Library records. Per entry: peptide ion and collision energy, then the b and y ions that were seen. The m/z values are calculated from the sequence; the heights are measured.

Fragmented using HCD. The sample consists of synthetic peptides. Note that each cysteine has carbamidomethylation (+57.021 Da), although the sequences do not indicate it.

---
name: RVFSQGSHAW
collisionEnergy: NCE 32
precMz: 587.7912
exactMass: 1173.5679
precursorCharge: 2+
mz: [205.10, 256.18, 276.13, 338.18, 381.70, 403.25, 413.19, 450.23, 485.75, 490.28, 557.25, 618.34, 675.36, 762.39, 772.34, 899.45, 970.49]
intensity: [170, 10, 120, 10, 20, 30, 80, 999, 420, 30, 10, 50, 150, 749, 10, 160, 40]
annotation: ["y1", "b2", "y2", "b6 2+", "b7 2+", "b3", "y3", "b8 2+", "b9 2+", "b4", "y5", "b5", "b6", "b7", "y7", "b8", "b9"]

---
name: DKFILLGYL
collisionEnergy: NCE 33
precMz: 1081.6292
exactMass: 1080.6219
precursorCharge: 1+
mz: [244.13, 295.17, 352.19, 391.20, 465.27, 504.28, 578.35, 617.37, 691.44, 730.45, 787.47, 950.53]
intensity: [380, 120, 80, 659, 60, 999, 60, 949, 20, 380, 170, 160]
annotation: ["b2", "y2", "y3", "b3", "y4", "b4", "y5", "b5", "y6", "b6", "b7", "b8"]

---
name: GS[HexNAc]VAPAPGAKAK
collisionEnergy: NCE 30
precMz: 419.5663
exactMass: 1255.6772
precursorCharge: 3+
mz: [147.11, 286.18, 346.24, 370.23, 405.75, 571.36, 642.39, 739.45, 810.48]
intensity: [40, 120, 40, 230, 100, 719, 120, 999, 200]
annotation: ["y1", "y6 2+", "y3", "y8 2+", "y9 2+", "y6", "y7", "y8", "y9"]

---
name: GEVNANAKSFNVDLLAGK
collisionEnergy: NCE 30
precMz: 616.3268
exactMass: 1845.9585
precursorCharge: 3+
mz: [147.11, 187.07, 204.13, 275.17, 286.14, 388.26, 400.18, 471.22, 501.34, 616.37, 688.88, 715.43, 724.40, 781.42, 784.39, 829.48, 830.95, 976.55, 1063.58]
intensity: [100, 729, 270, 390, 160, 220, 40, 60, 200, 999, 190, 310, 190, 170, 40, 450, 70, 150, 509]
annotation: ["y1", "b2", "y2", "y3", "b3", "y4", "b4", "b5", "y5", "y6", "y13 2+", "y7", "y14 2+", "y15 2+", "b8", "y8", "y16 2+", "y9", "y10"]

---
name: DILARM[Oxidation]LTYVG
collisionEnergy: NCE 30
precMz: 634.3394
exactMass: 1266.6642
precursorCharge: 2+
mz: [175.11, 229.12, 338.17, 342.20, 358.69, 413.24, 415.23, 465.76, 547.29, 569.34, 716.38, 829.46, 855.44, 926.48, 930.51, 1039.56, 1093.57]
intensity: [430, 320, 50, 90, 30, 30, 30, 250, 110, 20, 90, 170, 30, 90, 619, 110, 999]
annotation: ["y2", "b2", "y3", "b3", "b6 2+", "b4", "b7 2+", "b8 2+", "b9 2+", "b5", "b6", "b7", "y7", "y8", "b8", "y9", "b9"]

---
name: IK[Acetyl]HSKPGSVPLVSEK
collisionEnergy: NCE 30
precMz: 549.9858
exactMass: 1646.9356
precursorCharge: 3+
mz: [147.11, 276.16, 284.20, 318.70, 336.70, 363.19, 367.22, 395.73, 421.26, 439.25, 462.26, 488.78, 506.79, 508.29, 537.31, 570.83, 575.34, 593.85, 614.35, 636.38, 643.39, 672.39, 682.88, 686.90, 751.42, 767.93, 771.46, 858.49, 877.49, 915.51, 976.56, 1012.57, 1140.66, 1227.69]
intensity: [90, 40, 260, 60, 310, 130, 20, 30, 120, 60, 100, 230, 200, 50, 40, 60, 70, 70, 120, 80, 50, 699, 999, 20, 20, 210, 40, 30, 30, 70, 110, 250, 40, 10]
annotation: ["y1", "y2", "b2", "b5 2+", "y6 2+", "y3", "b6 2+", "b7 2+", "b3", "b8 2+", "y4", "b9 2+", "y10 2+", "b4", "b10 2+", "y11 2+", "y5", "b11 2+", "y12 2+", "b5", "b12 2+", "y6", "y13 2+", "b13 2+", "b14 2+", "y14 2+", "y7", "y8", "b8", "y9", "b9", "y10", "y11", "y12"]